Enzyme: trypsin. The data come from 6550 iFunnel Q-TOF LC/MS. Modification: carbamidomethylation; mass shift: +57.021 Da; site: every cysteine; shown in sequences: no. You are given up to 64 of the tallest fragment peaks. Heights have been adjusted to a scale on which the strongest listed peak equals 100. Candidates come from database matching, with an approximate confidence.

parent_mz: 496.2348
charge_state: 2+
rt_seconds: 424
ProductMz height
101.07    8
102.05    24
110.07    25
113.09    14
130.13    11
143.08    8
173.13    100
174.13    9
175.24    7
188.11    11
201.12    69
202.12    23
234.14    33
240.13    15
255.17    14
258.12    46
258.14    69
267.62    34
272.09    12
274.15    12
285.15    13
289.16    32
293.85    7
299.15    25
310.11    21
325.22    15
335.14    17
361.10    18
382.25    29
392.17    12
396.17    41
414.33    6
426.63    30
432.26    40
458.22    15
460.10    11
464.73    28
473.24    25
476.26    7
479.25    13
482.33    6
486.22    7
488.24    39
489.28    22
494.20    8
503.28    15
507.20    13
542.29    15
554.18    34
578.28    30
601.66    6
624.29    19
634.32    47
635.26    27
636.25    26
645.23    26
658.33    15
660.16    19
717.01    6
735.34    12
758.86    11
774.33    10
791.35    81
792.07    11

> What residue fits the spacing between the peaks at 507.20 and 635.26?
Measured gap 128.06 versus residue mass 128.06: a match to glutamine (Q).

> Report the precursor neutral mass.
M = (m/z − 1.00728) × 2 = 990.455 Da.

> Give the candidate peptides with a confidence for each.
TVGVQGDCR, very high, 99%

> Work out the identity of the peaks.
Imm-Q = 101.07 | a(2) = 173.13 | b(2) = 201.12 | b(3)-H2O = 240.13 | b(3) = 258.14 | int. GVQ = 285.15 | y(2) = 335.14 | y(7)++ = 396.17 | y(4) = 507.20 | b(6) = 542.29 | y(5) = 635.26 | y(7)-NH3 = 774.33 | y(7) = 791.35

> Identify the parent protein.
GMP synthase [glutamine-hydrolyzing] (GMPS, P49915), residues 516 to 524.

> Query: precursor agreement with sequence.
The error is -0.2 ppm relative to the theoretical m/z of 496.2349.

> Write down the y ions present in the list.
y2, y4, y5 and y7.

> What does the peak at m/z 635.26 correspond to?
Peak m/z 635.26 -> y(5): the last 5 residues (QGDCR), charge 1+.